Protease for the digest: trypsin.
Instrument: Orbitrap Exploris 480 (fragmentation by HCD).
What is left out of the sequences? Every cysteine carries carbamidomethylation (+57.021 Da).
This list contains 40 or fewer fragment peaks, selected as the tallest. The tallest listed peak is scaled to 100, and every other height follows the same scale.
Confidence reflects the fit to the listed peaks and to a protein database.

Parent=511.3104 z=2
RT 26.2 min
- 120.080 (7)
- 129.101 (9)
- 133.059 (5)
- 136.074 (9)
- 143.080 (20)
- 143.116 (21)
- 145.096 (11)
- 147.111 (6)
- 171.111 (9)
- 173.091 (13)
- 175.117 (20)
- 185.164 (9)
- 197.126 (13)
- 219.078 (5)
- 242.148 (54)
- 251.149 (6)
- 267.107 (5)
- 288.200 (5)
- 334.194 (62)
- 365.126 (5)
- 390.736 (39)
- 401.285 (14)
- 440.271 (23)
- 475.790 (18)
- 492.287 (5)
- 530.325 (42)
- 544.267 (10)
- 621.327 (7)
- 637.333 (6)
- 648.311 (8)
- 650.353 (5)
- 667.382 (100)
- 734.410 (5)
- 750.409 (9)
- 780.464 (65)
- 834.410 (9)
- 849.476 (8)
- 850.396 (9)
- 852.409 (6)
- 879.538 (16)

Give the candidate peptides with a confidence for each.
AAVLHEIIR
Match probability: 0.99

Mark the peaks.
b2 = 143.080, int AV-CO = 143.116, int AV = 171.111, y1 = 175.117, b3 = 242.148, int LH = 251.149, int HE = 267.107, y2 = 288.200, y5^2 = 334.194, y6^2 = 390.736, y3 = 401.285, y7^2 = 440.271, y8^2 = 475.790, b5 = 492.287, y4 = 530.325, b6 = 621.327, y5-NH3 = 650.353, y5 = 667.382, b7 = 734.410, y6 = 780.464, y7 = 879.538

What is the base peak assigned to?
You are looking at y5 at m/z 667.382, which corresponds to the last 5 residues (HEIIR), charge 1+.

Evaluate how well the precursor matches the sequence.
The computed m/z is 511.3113; the error is therefore -1.7 ppm.